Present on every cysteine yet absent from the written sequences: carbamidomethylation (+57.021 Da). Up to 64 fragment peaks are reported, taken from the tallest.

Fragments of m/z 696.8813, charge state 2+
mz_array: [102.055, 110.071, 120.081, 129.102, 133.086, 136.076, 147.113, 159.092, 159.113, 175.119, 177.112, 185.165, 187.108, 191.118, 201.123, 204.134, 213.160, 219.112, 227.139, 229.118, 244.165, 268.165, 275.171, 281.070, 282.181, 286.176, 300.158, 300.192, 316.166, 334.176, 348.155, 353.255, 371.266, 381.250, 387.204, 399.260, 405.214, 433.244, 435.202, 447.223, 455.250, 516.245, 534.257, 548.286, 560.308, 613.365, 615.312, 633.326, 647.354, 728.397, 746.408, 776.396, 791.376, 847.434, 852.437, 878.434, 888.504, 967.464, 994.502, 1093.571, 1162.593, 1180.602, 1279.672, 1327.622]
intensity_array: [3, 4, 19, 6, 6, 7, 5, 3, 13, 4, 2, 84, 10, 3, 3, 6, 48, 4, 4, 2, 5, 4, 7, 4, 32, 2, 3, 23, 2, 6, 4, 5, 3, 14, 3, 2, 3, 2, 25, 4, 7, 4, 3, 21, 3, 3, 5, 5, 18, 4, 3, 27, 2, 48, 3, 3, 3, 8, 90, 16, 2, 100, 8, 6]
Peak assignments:
147.113  y1 +K
204.134  y2 +G
275.171  y3 +A
435.202  y4 +C
548.286  y5 +L
647.354  y6 +V
776.396  y7 +E
847.434  y8 +A
994.502  y9 +F
1093.571  y10 +V
1180.602  y11 +S
1279.672  y12 +V
213.160  b2 +IV
300.192  b3 +S
399.260  b4 +V
746.408  b7 +FAE
129.102  y1-H2O
187.108  y2-NH3
1162.593  y11-H2O
282.181  b3-H2O
381.250  b4-H2O
728.397  b7-H2O
185.165  a2
371.266  a4
191.118  int. FA-CO
201.123  int. EV-CO
219.112  int. FA
229.118  int. EV
268.165  int. VSV-H2O
286.176  int. VSV
316.166  int. SVF-H2O
334.176  int. SVF
348.155  int. FAE
405.214  int. SVFA
433.244  int. VSVF
447.223  int. VFAE
102.055  imm E
120.081  imm F
Plausible peptides:
  IVSVFAEVLCAGK | firm, 99%
Modified residues: only the fixed ones | Calculated monoisotopic mass: 1391.7483 Da | Explained intensity: 85%

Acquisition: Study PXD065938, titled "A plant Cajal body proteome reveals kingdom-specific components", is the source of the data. Species: Nicotiana benthamiana. Sample details: material: leaf nuclear fractions and isolated Cajal bodies; extract: fluorescence-activated sorted nuclei and particles, crosslink reversed; method: label-free, Orbitrap Exploris 480, top20 HCD; pooled peak list. Cleaved with trypsin. Fragments with a clear isotope pattern were recalculated as singly charged ions.